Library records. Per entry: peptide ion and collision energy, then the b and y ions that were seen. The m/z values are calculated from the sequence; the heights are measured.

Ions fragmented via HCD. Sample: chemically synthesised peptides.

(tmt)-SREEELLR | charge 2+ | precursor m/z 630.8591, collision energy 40
175.119 : 100 y1; 430.719 : 27 b5 2+; 860.431 : 27 b5; 401.287 : 21 y3; 973.515 : 15 b6; 530.330 : 14 y4; 487.261 : 13 b6 2+; 543.803 : 12 b7 2+; 788.415 : 11 y6; 659.372 : 10 y5
731.389 : 10 b4; 366.198 : 8 b4 2+; 288.203 : 6 y2; 317.202 : 5 b1; 602.346 : 5 b3; 472.762 : 2 y7 2+

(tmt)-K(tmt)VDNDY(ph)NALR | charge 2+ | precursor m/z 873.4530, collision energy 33
801.523 : 100 b3; 716.313 : 83 y5; 175.119 : 80 y1; 945.383 : 77 y7; 1030.593 : 64 b5; 587.428 : 37 b1; 729.855 : 34 b8 2+; 1159.478 : 27 y9; 1571.787 : 26 b9; 786.397 : 23 b9 2+
694.337 : 21 b7 2+; 1060.410 : 18 y8; 288.203 : 14 y2; 686.497 : 14 b2; 359.240 : 11 y3; 515.800 : 9 b5 2+; 915.566 : 8 b4; 1458.703 : 8 b8; 1387.666 : 7 b7

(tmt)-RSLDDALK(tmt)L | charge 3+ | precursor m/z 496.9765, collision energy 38
408.724 : 100 b5 2+; 351.211 : 64 b4 2+; 489.360 : 38 y2; 673.481 : 19 y4; 444.243 : 13 b6 2+; 602.444 : 11 y3; 788.508 : 9 y5; 500.785 : 8 b7 2+; 237.155 : 6 b2 2+; 816.441 : 6 b5
193.639 : 4 b1 2+; 887.478 : 4 b6; 132.102 : 3 y1; 701.414 : 3 b4; 1000.562 : 3 b7; 293.697 : 2 b3 2+; 679.414 : 1 b8 2+

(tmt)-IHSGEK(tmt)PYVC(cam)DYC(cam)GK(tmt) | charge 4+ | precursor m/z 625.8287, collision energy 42
433.297 : 100 y2; 555.837 : 65 b6 2+; 593.328 : 56 y3; 370.894 : 46 b6 3+; 343.254 : 35 b1; 376.276 : 22 y1; 480.313 : 20 b2; 377.208 : 19 b5 2+; 403.245 : 17 b7 3+; 685.895 : 15 b8 2+
240.660 : 13 b2 2+; 284.176 : 11 b3 2+; 312.687 : 10 b4 2+; 756.391 : 10 y4; 753.409 : 9 b5; 457.599 : 8 b8 3+; 872.958 : 8 b11 2+; 297.168 : 6 y3 2+; 735.429 : 6 b9 2+; 871.418 : 5 y5
567.345 : 4 b3; 604.364 : 4 b7 2+; 624.367 : 3 b4; 874.449 : 3 y10 2+; 1031.449 : 2 y6; 217.152 : 1 y2 2+; 815.445 : 1 b10 2+

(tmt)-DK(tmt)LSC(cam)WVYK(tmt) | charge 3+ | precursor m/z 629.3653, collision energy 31
539.339 : 100 y2; 674.378 : 77 b7 2+; 624.844 : 65 b6 2+; 531.805 : 52 b5 2+; 638.407 : 43 y3; 376.276 : 35 y1; 451.789 : 30 b4 2+; 824.487 : 24 y4; 771.449 : 23 y8 2+; 408.273 : 22 b3 2+
345.197 : 19 b1; 351.731 : 14 b2 2+; 755.910 : 13 b8 2+; 984.517 : 12 y5; 1071.549 : 11 y6; 902.571 : 5 b4; 1062.602 : 4 b5; 815.539 : 3 b3; 1184.634 : 3 y7; 1248.681 : 3 b6
1347.750 : 3 b7; 492.762 : 2 y5 2+; 702.455 : 2 b2

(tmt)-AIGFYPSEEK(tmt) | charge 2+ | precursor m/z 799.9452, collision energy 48
301.207 : 100 b1; 471.313 : 65 b3; 414.291 : 31 b2; 376.276 : 23 y1; 618.381 : 22 b4; 818.446 : 15 y5; 505.318 : 11 y2; 721.393 : 5 y4; 634.361 : 4 y3; 781.445 : 4 b5
981.509 : 2 y6

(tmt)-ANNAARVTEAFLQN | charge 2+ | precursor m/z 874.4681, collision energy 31
808.441 : 100 b13 2+; 687.870 : 68 b11 2+; 744.412 : 65 b12 2+; 614.336 : 27 b10 2+; 578.817 : 26 b9 2+; 261.119 : 23 y2; 301.207 : 12 b1; 374.203 : 8 y3; 600.330 : 8 b4; 415.250 : 5 b2
529.293 : 5 b3; 514.296 : 4 b8 2+; 671.367 : 4 b5; 1227.664 : 4 b10; 1374.733 : 4 b11; 1487.817 : 4 b12; 133.061 : 3 y1; 827.469 : 3 b6; 1156.627 : 3 b9; 463.772 : 2 b7 2+
521.272 : 2 y4; 592.309 : 2 y5; 926.537 : 2 b7; 1027.585 : 2 b8; 1148.606 : 2 y10; 1219.643 : 1 y11; 1333.686 : 1 y12; 1447.729 : 1 y13

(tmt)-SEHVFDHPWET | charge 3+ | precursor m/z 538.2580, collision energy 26
541.267 : 100 b7 2+; 532.240 : 61 y4; 583.304 : 60 b3; 292.156 : 48 b3 2+; 747.354 : 46 b10 2+; 682.833 : 42 b9 2+; 944.468 : 42 b6; 931.394 : 31 y7; 341.690 : 22 b4 2+; 472.737 : 22 b6 2+
120.066 : 19 y1; 589.793 : 18 b8 2+; 682.372 : 10 b4; 1030.463 : 10 y8; 1081.526 : 10 b7; 784.326 : 7 y6; 829.441 : 7 b5; 435.187 : 4 y3; 249.108 : 3 y2; 415.224 : 3 b5 2+

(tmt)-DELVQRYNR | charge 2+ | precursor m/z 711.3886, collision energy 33
539.294 : 100 y8 2+; 345.197 : 26 b1; 175.119 : 20 y1; 624.333 : 17 b8 2+; 474.240 : 13 b2; 1247.658 : 12 b8; 686.392 : 11 b4; 452.225 : 9 y3; 587.324 : 9 b3; 474.772 : 8 y7 2+
485.780 : 8 b6 2+; 1077.580 : 7 y8; 814.451 : 5 b5; 948.537 : 5 y7; 567.311 : 4 b7 2+; 736.385 : 3 y5; 835.453 : 3 y6

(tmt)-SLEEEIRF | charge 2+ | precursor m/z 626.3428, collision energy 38
817.414 : 100 b5; 435.271 : 88 y3; 688.371 : 54 b4; 559.329 : 41 b3; 543.803 : 32 b7 2+; 317.202 : 25 b1; 430.286 : 19 b2; 564.314 : 16 y4; 693.357 : 15 y5; 930.498 : 15 b6
322.187 : 9 y2; 935.483 : 9 y7; 166.086 : 8 y1; 822.399 : 6 y6

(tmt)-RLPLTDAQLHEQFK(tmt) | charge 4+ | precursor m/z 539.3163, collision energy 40
562.835 : 100 b8 2+; 463.287 : 53 b6 2+; 376.276 : 38 y1; 523.344 : 35 y2; 619.377 : 30 b9 2+; 780.445 : 27 y4; 498.806 : 25 b7 2+; 651.403 : 24 y3; 1124.662 : 17 b8; 925.567 : 12 b6
996.604 : 10 b7; 459.256 : 8 y5 2+; 193.639 : 7 b1 2+; 501.954 : 6 b11 3+; 917.504 : 6 y5; 386.271 : 4 b1; 458.940 : 3 b10 3+; 544.640 : 3 b12 3+; 1237.747 : 3 b9; 355.250 : 2 b4 2+
615.346 : 2 y8 2+; 687.906 : 2 b10 2+; 723.383 : 2 y10 2+; 752.428 : 2 b11 2+; 250.181 : 1 b2 2+; 298.708 : 1 b3 2+; 405.774 : 1 b5 2+; 515.798 : 1 y6 2+; 672.859 : 1 y9 2+; 816.457 : 1 b12 2+
1030.588 : 1 y6

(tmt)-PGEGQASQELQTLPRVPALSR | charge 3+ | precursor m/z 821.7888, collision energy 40
175.119 : 100 y1; 543.325 : 73 y5; 698.367 : 71 b5; 1113.537 : 68 b9; 769.404 : 62 b6; 513.287 : 48 b3; 1145.124 : 44 b20 2+; 856.436 : 42 b7; 976.040 : 39 y18 2+; 675.914 : 33 y12 2+
984.495 : 32 b8; 642.393 : 29 y6; 570.308 : 25 b4; 1226.621 : 22 b10; 384.244 : 16 b2; 883.500 : 15 y16 2+; 1069.072 : 15 y20 2+; 262.151 : 14 y2; 895.547 : 14 y8; 448.277 : 12 y8 2+
847.981 : 9 y15 2+; 911.486 : 9 b15 2+; 947.529 : 8 y17 2+; 504.819 : 7 y9 2+; 555.343 : 7 y10 2+; 804.465 : 7 y14 2+; 1040.561 : 7 y19 2+; 1045.066 : 7 b18 2+; 1354.680 : 7 b11; 375.235 : 6 y3
446.272 : 6 y4; 1101.608 : 6 b19 2+; 1455.728 : 6 b12; 1350.822 : 5 y12; 961.021 : 4 b16 2+; 1008.631 : 4 y9; 272.166 : 2 y5 2+; 327.223 : 2 b1; 619.372 : 2 y11 2+

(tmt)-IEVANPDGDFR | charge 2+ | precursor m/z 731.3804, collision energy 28
322.187 : 100 y2; 1140.573 : 43 b9; 494.236 : 38 y4; 968.525 : 31 b7; 756.445 : 20 b5; 343.254 : 11 b1; 472.297 : 11 b2; 642.402 : 10 b4; 571.365 : 9 b3; 1119.506 : 9 y10
706.315 : 6 y6; 990.464 : 6 y9; 175.119 : 5 y1; 891.396 : 5 y8; 820.358 : 3 y7; 1287.642 : 2 b10; 853.498 : 1 b6